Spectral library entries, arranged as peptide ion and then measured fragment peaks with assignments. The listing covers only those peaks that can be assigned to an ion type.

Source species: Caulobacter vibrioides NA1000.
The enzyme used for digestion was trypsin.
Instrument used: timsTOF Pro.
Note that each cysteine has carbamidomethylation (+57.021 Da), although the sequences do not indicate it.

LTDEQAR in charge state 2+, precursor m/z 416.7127
229.130 3 y2-NH3
240.098 2 internal EQ-H2O
245.077 1 internal DE
246.157 4 y2
258.109 2 internal EQ
328.112 2 internal TDE-H2O
330.164 1 b3
346.124 5 internal TDE
357.188 5 y3-NH3
373.136 7 internal DEQ
374.214 18 y3
444.173 2 internal DEQA
474.186 3 internal TDEQ
485.245 13 y4-H2O
503.257 56 y4
600.272 4 y5-H2O
601.257 8 y5-NH3
618.284 100 y5
701.315 9 y6-H2O
719.332 100 y6
Probability correct: 0.99

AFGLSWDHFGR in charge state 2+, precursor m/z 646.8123
219.114 10 b2
232.140 4 y2
240.132 2 internal GLS-H2O
246.124 2 internal SW-CO
253.091 2 internal DH
258.144 2 internal GLS
274.117 3 internal SW
276.133 28 b3
379.209 14 y3
389.146 2 internal SWD
389.219 2 b4
448.257 2 a5
476.251 2 b5
500.247 3 y8-H2O^2
516.266 43 y4
526.207 2 internal SWDH
528.756 3 y9-H2O^2
531.247 2 b9^2
602.287 2 y10-H2O^2
611.291 22 y10^2
614.270 3 y5-NH3
631.296 35 y5
637.805 12 p-H2O^2
644.319 2 b6-H2O
800.344 4 y6-NH3
817.374 33 y6
886.401 8 y7-H2O
887.374 5 y7-NH3
904.406 100 y7
914.417 2 b8
1017.497 25 y8
1061.484 2 b9
1074.512 98 y9
1203.573 5 y10-H2O
1221.579 36 y10
1292.620 93 p
Probability correct: 0.99